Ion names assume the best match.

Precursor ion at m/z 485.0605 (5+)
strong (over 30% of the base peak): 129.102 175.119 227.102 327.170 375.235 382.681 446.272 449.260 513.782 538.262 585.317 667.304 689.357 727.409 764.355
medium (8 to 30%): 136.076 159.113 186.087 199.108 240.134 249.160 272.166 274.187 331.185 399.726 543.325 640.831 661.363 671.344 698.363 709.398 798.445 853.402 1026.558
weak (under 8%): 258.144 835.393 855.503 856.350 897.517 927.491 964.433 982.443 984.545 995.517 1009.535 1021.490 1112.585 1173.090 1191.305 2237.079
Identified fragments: y7 (727.409) | y3 (375.235) | y11²⁺ (585.317) | b9²⁺ (513.782) | b8²⁺ (449.260) | internal EP (227.102) | y4 (446.272) | y1 (175.119) | internal EK-H2O (240.134) | b7²⁺ (399.726) | y5 (543.325) | internal EP-CO (199.108) | y13²⁺ (698.363) | y5²⁺ (272.166) | b7 (798.445) | b9 (1026.558) | y7-H2O (709.398) | internal GQ (186.087) | y12-H2O²⁺ (640.831) | y2 (274.187) | internal EK (258.144) | b8 (897.517) | y8 (855.503) | y9 (984.545) | b9-NH3 (1009.535)
Peptide: KVKDAQQVEPEGQEKPSPATVR
Certainty: 0.99
Modified residues: none
Elemental formula: C103H173N31O36
Mass error: +0.1 ppm
Backbone bonds with an ion: 12 of 21
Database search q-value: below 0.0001
Species: Homo sapiens
Measured neutral mass: 2420.266 Da
Residues the ladder does not order: K1-Q7, P10-E11, G12-Q13, P16-S17

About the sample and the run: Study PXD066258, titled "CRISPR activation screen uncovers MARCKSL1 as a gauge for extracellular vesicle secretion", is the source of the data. The material is from Homo sapiens. Peptides were generated by digestion with trypsin. The method of fragmentation was HCD.